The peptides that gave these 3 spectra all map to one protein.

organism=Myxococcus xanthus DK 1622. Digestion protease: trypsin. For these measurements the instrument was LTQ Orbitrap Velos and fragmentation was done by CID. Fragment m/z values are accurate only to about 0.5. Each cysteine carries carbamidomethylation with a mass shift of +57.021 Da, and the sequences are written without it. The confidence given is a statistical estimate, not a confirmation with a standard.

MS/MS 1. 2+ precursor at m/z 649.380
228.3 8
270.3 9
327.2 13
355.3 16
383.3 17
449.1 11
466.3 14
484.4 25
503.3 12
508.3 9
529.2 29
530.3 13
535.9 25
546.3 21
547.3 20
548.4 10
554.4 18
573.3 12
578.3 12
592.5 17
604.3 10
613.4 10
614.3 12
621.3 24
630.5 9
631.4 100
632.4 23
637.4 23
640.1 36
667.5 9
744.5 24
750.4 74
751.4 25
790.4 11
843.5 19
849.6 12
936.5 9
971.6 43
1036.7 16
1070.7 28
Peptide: NIVQVIQQLDK
Probability correct: 0.99
Interpreted peaks:
503.3	y4
631.4	y5
744.5	y6
843.5	y7
971.6	y8
1070.7	y9
535.9	y9^2
592.5	y10^2
228.3	b2
327.2	b3
554.4	b5
667.5	b6
1036.7	b9
613.4	y5-18
614.3	y5-17
640.1	precursor-18^2
632.4	y5 13C

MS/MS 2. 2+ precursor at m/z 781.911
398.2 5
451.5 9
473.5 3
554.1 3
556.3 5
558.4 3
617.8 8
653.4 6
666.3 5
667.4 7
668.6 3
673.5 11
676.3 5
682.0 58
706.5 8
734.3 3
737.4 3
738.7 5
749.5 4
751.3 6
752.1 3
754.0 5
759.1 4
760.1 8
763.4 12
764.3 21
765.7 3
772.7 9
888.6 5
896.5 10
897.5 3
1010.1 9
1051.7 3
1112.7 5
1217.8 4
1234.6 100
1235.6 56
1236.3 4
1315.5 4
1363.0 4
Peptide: TVKPQINESDYIR
Probability correct: 0.99
Interpreted peaks:
451.5	y3
653.4	y5
896.5	y7
1234.6	y10
617.8	y10^2
1363.0	y11
682.0	y11^2
667.4	b6
1112.7	b10
763.4	b7-18
398.2	a4
764.3	y6-18 or b7-17
772.7	precursor-18^2
668.6	b6 13C
897.5	y7 13C
1235.6	y10 13C

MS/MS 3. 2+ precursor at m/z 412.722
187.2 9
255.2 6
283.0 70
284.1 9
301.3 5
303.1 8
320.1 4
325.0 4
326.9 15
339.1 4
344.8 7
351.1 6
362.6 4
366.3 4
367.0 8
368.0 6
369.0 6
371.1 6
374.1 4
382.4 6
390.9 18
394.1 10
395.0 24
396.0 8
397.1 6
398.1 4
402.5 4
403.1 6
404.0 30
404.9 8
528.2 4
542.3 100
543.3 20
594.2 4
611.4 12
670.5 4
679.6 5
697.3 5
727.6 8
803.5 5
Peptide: PGQPAAAGR
Probability correct: 0.98
Interpreted peaks:
303.1	y3
374.1	y4
542.3	y6
670.5	y7
727.6	y8
283.0	b3
255.2	a3
404.0	precursor-18^2
543.3	y6 13C

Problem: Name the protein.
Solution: General secretion pathway protein D (gspD, Q1D9E0).

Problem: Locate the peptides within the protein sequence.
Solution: PGQPAAAGR (263-271), NIVQVIQQLDK (419-429), TVKPQINESDYIR (607-619).

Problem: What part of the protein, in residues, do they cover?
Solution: Of the 863 residues in the protein, the peptides cover 33, or 4%.